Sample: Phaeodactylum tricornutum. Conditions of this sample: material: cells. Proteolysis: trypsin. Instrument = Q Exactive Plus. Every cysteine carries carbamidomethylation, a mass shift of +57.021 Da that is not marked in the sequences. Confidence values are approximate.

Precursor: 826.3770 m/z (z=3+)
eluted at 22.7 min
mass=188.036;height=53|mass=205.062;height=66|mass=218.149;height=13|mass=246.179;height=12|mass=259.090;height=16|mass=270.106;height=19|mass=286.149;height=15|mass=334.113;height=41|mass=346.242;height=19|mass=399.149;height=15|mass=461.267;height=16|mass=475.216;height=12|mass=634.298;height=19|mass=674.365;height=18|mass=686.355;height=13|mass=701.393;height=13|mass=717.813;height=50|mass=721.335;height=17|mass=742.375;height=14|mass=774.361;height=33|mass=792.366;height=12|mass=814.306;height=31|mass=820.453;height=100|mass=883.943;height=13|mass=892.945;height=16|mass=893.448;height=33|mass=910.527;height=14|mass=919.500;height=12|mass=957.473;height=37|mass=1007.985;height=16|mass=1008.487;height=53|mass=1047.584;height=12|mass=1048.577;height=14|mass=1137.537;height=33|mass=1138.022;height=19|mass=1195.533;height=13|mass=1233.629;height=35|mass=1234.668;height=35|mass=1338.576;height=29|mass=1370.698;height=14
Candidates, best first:
1. GM[Oxidation]EETEGTNAAHGEAGVPYVDKAK (99%)
Formula: C103H161N29O40S
Monoisotopic mass: 2476.1176 Da
Error: -3.4 ppm
Explained intensity: 47%
Fragment ions: [(820.453, "y7"), (205.062, "b2"), (334.113, "b3"), (957.473, "y19++"), (1233.629, "y12"), (893.448, "y18++ 13C"), (346.242, "y3"), (270.106, "b3-CH4SO"), (892.945, "y18++"), (461.267, "y4"), (1007.985, "y20++"), (399.149, "b4-CH4SO"), (1370.698, "y13"), (218.149, "y2"), (883.943, "y18-H2O++"), (1047.584, "y10"), (475.216, "internal-PYVD")]